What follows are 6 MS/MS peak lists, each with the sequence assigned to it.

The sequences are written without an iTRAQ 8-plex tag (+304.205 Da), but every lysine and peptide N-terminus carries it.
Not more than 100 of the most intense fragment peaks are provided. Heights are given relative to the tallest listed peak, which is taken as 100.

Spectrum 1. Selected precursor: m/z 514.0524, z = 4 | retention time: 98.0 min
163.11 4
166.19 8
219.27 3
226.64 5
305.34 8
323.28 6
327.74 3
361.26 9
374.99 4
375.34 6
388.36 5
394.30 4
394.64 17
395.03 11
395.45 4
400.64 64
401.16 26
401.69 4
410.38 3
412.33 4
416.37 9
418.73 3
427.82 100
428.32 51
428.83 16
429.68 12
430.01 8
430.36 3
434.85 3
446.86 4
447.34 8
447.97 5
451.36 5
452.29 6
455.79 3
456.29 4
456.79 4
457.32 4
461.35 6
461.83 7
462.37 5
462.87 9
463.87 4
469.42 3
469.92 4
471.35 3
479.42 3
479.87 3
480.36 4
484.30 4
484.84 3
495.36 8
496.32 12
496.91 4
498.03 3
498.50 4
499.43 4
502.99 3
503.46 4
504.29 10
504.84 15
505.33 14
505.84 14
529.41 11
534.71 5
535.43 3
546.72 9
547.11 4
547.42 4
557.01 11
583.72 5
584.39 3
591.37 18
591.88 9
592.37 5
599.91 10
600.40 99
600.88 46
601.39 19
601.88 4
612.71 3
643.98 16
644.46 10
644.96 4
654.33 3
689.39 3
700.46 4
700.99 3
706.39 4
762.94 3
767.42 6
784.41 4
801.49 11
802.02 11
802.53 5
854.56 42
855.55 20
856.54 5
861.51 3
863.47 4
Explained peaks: y7^2+ at 427.82, b5^2+ at 600.40, y7 at 854.56, y7 isotope at 855.55, y8^2+ at 643.98, y11^2+ at 801.49, y4 at 529.41, y3 at 416.37, b1 at 452.29, b4 at 767.42, b3 at 654.33
Proposed peptide: M[Oxidation]N[Deamidated]SIKPDLIQLR
How sure: 0.95
Other candidates: none
PTMs: oxidation on M1 and deamidation on N2; Elemental formula: C76[13C]14H157N23[15N]2O26S; Calculated mass: 2052.1863 Da; Bonds covered: 6 of 11; Precursor neutral mass: 2052.180 Da

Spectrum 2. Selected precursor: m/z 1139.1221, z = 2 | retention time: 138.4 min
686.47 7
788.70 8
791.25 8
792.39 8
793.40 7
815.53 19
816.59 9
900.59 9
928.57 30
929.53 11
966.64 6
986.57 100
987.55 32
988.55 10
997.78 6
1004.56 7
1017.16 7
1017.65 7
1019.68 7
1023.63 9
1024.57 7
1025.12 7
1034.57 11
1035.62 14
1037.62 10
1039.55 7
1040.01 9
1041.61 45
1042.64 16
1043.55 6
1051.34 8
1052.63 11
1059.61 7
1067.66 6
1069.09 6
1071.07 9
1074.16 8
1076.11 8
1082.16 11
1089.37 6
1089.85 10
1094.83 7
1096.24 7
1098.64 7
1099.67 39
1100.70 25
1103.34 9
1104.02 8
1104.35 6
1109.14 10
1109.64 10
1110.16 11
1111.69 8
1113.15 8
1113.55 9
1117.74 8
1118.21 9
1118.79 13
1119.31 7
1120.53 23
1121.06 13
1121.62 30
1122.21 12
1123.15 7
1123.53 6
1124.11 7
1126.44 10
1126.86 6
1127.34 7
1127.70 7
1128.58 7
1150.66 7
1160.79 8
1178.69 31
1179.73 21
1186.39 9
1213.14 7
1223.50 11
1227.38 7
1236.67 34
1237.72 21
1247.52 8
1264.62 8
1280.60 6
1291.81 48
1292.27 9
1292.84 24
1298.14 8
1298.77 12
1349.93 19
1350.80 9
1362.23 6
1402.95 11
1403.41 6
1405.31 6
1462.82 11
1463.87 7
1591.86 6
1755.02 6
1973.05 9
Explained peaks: y8 at 986.57, b8 at 1291.81, b6 at 1041.61, y9 at 1099.67, y10 at 1236.67, y8 isotope at 987.55, b7 at 1178.69, b5 at 928.57, y9 isotope at 1100.70, y10 isotope at 1237.72, b7 isotope at 1179.73, y11 at 1349.93, b4 at 815.53, b6 isotope at 1042.64, b5 isotope at 929.53, y12 at 1462.82, a5 at 900.59, b4 isotope at 816.59, b6-18 at 1023.63, y11 isotope at 1350.80, b7-18 at 1160.79, b3 at 686.47, a7 at 1150.66, b6-18 isotope at 1024.57, y12 isotope at 1463.87, y14 at 1755.02, y13 at 1591.86
Proposed peptide: AFYEILHLPNLTEEQR
How sure: 0.99
Other candidates: none
PTMs: only the fixed ones; Elemental formula: C97[13C]7H161N26[15N]O30; Calculated mass: 2276.2108 Da; Bonds covered: 7 of 15; Precursor neutral mass: 2276.230 Da

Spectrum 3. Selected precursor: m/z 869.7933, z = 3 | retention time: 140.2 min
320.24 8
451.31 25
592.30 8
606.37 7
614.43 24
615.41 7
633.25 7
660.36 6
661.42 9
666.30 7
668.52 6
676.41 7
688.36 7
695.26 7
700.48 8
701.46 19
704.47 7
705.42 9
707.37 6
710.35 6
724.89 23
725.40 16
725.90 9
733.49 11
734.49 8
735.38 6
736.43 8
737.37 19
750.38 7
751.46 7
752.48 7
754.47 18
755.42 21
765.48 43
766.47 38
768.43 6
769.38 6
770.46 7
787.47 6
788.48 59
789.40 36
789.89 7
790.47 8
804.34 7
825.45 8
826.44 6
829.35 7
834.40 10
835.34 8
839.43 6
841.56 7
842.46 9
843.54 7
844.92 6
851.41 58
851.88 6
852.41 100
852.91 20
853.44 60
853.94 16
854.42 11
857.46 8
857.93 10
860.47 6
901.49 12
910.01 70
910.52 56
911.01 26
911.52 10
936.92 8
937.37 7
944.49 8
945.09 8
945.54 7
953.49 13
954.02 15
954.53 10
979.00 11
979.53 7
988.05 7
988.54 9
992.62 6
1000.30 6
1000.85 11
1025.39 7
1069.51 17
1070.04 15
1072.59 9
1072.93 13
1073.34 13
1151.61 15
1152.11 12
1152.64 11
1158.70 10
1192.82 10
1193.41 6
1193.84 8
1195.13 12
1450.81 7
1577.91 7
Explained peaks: b13^2+ at 910.01, y4 at 788.48, y1 at 451.31, y2 at 614.43, b10^2+ at 724.89, y3 at 701.46, b16-18^2+ at 1069.51, b14^2+ at 953.49, y5 at 901.49, y7 at 1158.70, y4-18 at 770.46, b15-18^2+ at 988.05, y2 isotope at 615.41, b11 at 1577.91, b5-18 at 860.47, b9^2+ at 668.52
Proposed peptide: ELTTEIDN[Deamidated]NIEQISSYK picked at isotope +1
How sure: 0.85
Other candidates: none of these (0.15)
PTMs: deamidation on N8; Elemental formula: C99[13C]14H184N26[15N]2O41; Calculated mass: 2605.3584 Da; Bonds covered: 8 of 16; Precursor neutral mass: 2606.358 Da (M+1 peak)

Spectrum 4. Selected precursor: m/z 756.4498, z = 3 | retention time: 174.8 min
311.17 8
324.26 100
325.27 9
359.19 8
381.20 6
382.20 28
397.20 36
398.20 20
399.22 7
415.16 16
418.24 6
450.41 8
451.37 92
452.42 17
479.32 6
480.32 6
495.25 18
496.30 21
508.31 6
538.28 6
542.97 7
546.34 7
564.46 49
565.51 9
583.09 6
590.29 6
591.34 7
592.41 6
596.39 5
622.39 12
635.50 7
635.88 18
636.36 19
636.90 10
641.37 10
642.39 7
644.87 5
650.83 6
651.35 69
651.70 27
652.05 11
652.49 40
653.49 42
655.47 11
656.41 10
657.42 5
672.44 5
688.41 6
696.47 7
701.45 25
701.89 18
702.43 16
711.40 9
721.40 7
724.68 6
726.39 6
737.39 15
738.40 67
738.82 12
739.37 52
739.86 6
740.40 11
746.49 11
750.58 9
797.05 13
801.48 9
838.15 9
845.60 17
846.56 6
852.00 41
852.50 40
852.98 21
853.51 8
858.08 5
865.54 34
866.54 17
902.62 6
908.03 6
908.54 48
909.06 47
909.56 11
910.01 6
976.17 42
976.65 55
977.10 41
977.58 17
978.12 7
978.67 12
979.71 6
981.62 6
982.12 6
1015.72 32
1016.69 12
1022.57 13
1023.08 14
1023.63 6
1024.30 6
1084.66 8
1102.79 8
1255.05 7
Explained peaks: y1 at 451.37, y2 at 564.46, b13^2+ at 908.54, b12^2+ at 852.00, y4 at 865.54, b7 at 1015.72, b10^2+ at 701.45, b9-18^2+ at 635.88, y1 isotope at 452.42, y4 isotope at 866.54, b5 at 845.60, b7 isotope at 1016.69, b4 at 746.49, y2 isotope at 565.51, y3 at 750.58, y9^2+ at 711.40, b8-18 at 1084.66, b8 at 1102.79, b5 isotope at 846.56, b1 at 418.24, b6 at 902.62
Proposed peptide: IQSLVGLSWIDWLK picked at isotope +1
How sure: 0.99
Other candidates: none
PTMs: only the fixed ones; Elemental formula: C94[13C]14H172N24[15N]2O26; Calculated mass: 2265.3346 Da; Bonds covered: 10 of 13; Precursor neutral mass: 2266.328 Da (M+1 peak)

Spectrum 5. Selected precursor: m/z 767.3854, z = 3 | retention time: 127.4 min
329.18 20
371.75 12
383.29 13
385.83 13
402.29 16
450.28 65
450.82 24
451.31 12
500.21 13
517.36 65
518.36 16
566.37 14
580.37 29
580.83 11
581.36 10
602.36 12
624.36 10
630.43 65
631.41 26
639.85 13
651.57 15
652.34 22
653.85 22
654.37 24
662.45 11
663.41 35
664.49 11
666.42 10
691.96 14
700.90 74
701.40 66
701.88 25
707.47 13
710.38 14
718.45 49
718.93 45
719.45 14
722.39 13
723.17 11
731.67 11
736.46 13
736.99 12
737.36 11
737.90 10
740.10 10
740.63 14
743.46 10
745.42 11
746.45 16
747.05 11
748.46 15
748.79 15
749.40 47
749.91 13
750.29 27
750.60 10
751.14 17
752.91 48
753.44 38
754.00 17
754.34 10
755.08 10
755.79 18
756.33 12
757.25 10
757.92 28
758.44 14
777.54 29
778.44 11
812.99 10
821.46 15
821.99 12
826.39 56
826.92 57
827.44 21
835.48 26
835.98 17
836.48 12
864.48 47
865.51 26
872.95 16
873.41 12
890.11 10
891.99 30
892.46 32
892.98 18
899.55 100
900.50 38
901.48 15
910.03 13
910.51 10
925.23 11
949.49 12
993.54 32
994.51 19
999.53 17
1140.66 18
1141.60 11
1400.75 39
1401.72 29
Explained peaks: b5 at 899.55, y11^2+ at 700.90, y5 at 630.43, b5^2+ at 450.28, y4 at 517.36, b9^2+ at 718.45, b10-18^2+ at 752.91, y7 at 864.48, y11 at 1400.75, b5 isotope at 900.50, y8 at 993.54, b12^2+ at 891.99, y6 at 777.54, b7^2+ at 580.37, y11 isotope at 1401.72, y5 isotope at 631.41, b11^2+ at 835.48, y7 isotope at 865.51, y10^2+ at 652.34, b8^2+ at 653.85, y8 isotope at 994.51, y9 at 1140.66, y3 at 402.29, y4 isotope at 518.36, b4^2+ at 385.83, b13^2+ at 949.49, y13^2+ at 821.99, y9 isotope at 1141.60, y6 isotope at 778.44
Proposed peptide: THNLEPYFESFIN[Deamidated]NLR picked at isotope +1
How sure: 0.90
Other candidates: none
PTMs: deamidation on N13; Elemental formula: C98[13C]7H155N26[15N]O31; Calculated mass: 2298.1588 Da; Bonds covered: 11 of 15; Precursor neutral mass: 2299.134 Da (M+1 peak)

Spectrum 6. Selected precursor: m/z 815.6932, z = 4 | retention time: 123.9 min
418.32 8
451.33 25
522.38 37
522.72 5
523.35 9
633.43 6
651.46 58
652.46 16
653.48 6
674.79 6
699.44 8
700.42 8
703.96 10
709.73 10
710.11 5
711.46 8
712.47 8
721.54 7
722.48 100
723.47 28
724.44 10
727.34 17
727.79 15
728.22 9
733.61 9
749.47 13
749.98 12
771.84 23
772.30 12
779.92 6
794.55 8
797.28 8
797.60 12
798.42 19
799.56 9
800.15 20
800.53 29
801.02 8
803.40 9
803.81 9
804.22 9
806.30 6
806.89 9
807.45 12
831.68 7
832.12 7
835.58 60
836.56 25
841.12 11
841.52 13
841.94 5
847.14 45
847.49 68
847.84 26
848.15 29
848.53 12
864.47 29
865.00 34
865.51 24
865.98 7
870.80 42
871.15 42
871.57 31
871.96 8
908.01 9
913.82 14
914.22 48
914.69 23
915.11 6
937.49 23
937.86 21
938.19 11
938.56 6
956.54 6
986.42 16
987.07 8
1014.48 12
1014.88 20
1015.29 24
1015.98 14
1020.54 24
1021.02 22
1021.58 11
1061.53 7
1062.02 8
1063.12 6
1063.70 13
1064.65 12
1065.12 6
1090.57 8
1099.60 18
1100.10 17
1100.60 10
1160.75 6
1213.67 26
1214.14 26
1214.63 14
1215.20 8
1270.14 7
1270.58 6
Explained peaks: y4 at 722.48, b5-18 at 847.49, y5 at 835.58, y3 at 651.46, y2 at 522.38, b10^2+ at 864.47, y4 isotope at 723.47, y1 at 451.33, y5 isotope at 836.56, b13^2+ at 1020.54, b15^2+ at 1099.60, y3 isotope at 652.46, b8^2+ at 749.47, y5^2+ at 418.32, b12^2+ at 956.54, y3-18 at 633.43
Proposed peptide: N[Deamidated]GFIQSLKDDPSQSANLLAEAK
How sure: 0.90
Other candidates: NGFIQ[Deamidated]SLKDDPSQSANLLAEAK (0.10)
PTMs: deamidation on N1; Elemental formula: C122[13C]21H235N36[15N]3O46; Calculated mass: 3258.7864 Da; Bonds covered: 10 of 21; Precursor neutral mass: 3258.744 Da

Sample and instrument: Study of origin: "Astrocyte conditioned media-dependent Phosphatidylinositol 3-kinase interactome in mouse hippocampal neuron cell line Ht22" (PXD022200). The biological source of the sample is Mus musculus. The study asks which proteins bind neuronal PI3K in response to astrocyte-secreted signals. Light formalin crosslinking, p85 PI3K immunoprecipitation, urea denaturation, TCEP/4-vinylpyridine, trypsin digest, iTRAQ 8plex, pooled; C18 pH 2 cleanup plus high-pH RP fractions; 260-min nano-LC C18, Orbitrap Fusion SPS-MS3 reporter quantification. Sample details: strain: Ht22; material: cells; extract: PI3K p85 immunoprecipitate; mixed channels: astrocyte conditioned media x3, cell-free media x3, blocking-peptide negative control. Proteolytic enzyme: trypsin. Peptides were fragmented with CID and the spectra were recorded on Orbitrap Fusion. Fragment m/z values are accurate only to about 0.5.